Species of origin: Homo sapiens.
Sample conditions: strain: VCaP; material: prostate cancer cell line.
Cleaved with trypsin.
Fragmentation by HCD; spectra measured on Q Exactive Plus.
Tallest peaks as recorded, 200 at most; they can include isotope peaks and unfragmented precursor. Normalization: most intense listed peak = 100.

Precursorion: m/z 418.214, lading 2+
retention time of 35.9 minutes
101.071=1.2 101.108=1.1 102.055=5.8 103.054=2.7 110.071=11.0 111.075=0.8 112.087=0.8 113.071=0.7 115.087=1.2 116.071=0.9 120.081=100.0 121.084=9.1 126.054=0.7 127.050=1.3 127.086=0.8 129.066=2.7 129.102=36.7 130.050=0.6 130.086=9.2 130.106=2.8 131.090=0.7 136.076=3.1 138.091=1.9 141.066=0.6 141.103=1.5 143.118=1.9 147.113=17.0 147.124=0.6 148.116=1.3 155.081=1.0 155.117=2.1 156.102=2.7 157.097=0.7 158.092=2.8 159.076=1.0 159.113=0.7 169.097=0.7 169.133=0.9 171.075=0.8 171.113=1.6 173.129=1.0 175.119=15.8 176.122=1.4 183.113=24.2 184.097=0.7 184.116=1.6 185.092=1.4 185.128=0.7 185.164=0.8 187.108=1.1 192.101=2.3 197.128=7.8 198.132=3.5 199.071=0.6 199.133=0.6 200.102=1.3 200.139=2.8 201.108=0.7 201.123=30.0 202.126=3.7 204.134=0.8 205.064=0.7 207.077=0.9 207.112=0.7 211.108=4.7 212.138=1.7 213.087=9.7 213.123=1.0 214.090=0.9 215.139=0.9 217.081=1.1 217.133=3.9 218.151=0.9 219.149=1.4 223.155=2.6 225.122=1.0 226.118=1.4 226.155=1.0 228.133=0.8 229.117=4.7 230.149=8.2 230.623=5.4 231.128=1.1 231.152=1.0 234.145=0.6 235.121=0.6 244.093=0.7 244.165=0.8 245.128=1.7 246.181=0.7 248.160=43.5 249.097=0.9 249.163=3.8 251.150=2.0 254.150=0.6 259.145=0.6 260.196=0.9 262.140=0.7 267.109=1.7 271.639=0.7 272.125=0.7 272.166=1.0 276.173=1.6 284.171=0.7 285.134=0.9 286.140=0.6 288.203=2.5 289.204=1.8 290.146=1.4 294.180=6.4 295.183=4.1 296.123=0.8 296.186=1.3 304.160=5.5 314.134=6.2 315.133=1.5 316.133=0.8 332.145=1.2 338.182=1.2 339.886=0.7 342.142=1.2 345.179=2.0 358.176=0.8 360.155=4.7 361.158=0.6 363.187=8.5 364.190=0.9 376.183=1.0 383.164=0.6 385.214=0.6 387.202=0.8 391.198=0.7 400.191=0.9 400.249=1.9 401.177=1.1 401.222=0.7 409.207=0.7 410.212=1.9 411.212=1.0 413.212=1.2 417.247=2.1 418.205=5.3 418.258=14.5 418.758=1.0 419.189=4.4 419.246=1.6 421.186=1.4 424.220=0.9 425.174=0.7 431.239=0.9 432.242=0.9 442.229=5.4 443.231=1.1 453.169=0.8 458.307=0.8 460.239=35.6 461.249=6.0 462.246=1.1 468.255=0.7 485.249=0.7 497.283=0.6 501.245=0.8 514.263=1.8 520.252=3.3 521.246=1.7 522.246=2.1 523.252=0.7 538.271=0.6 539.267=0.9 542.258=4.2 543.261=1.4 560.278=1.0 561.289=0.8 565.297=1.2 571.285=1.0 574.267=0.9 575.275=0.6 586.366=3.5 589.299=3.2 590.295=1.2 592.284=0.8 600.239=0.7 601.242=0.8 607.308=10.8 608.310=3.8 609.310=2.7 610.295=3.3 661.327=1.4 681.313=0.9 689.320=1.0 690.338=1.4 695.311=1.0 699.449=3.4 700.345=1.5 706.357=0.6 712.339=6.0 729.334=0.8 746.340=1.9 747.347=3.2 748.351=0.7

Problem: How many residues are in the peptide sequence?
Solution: 7 residues.

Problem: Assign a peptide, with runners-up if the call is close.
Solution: EVFPDTK (99%)

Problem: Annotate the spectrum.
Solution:
  101.108 imm(K)
  102.055 a1
  120.081 imm(F)
  121.084 imm(F) M+1
  129.102 y1-H2O
  130.086 y1-NH3
  130.106 y1-H2O M+1
  131.090 y1-NH3 M+1
  147.113 y1
  148.116 y1 M+1
  185.092 int(PD-CO)
  199.071 int(DT-H2O)
  201.123 a2
  202.126 a2 M+1
  211.108 b2-H2O
  213.087 int(PD)
  214.090 int(PD) M+1
  217.081 int(DT)
  217.133 int(FP-CO)
  229.117 b2
  230.149 y2-H2O
  230.623 y4 2+
  231.152 y2-H2O M+1
  245.128 int(FP)
  248.160 y2
  249.163 y2 M+1
  296.123 int(PDT-H2O)
  304.160 y5 2+
  314.134 int(PDT)
  345.179 y3-H2O
  358.176 b3-H2O
  360.155 int(FPD)
  361.158 int(FPD) M+1
  363.187 y3
  364.190 y3 M+1
  376.183 b3
  409.207 prec-H2O 2+
  442.229 y4-H2O
  443.231 y4-H2O M+1
  460.239 y4
  589.299 y5-H2O
  607.308 y5
  608.310 y5 M+1
  609.310 y5 M+2
  689.320 b6
Another precursor seems to contribute: FKDLGEEHFK, charge 3, m/z 417.21; its peaks: b2 276.173, y2 294.180, b3 391.198, y3 431.239, y4 560.278, y6 746.340